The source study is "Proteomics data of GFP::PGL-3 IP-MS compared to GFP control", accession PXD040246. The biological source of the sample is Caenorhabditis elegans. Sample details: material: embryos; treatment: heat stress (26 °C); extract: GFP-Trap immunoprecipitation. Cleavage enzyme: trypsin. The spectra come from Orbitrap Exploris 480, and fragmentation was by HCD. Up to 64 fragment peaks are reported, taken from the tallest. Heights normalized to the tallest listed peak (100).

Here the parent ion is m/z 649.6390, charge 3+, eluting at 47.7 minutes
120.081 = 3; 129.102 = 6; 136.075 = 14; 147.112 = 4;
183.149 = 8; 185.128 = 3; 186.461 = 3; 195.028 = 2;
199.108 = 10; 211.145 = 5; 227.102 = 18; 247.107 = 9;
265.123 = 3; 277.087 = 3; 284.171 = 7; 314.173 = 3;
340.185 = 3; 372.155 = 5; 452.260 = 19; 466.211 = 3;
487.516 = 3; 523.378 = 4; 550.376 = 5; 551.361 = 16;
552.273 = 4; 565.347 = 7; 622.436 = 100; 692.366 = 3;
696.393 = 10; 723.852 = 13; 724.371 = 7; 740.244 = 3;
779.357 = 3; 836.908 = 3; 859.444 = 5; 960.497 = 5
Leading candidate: (-17.03)-QYPEPIEM(+15.99)TYMLPAHK
Probability: 0.99
Other contenders: nothing close
Mods: cyclisation to pyroglutamate on the N-terminus and oxidation on M8
Chemical formula: C89H131N19O26S2
Monoisotopic mass: 1945.8954 Da
Bonds covered: 10 of 15
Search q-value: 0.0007
From protein: Vitellogenin-6 (vit-6, P18948)
Protein positions: 990-1005
Measured neutral mass: 1945.895 Da
Order taken from the database: Q1-Y2, P5-M8, P13-A14
Assigned peaks: 129.10 y1-H2O | 136.08 immonium Y | 147.11 y1 | 247.11 a2 | 284.17 y2 | 340.19 y6-NH3^2 | 372.16 b3 | 452.26 y4 | 565.35 y5 | 696.39 y6 | 723.85 y12^2 | 836.91 y14^2 | 859.44 y7 | 960.50 y8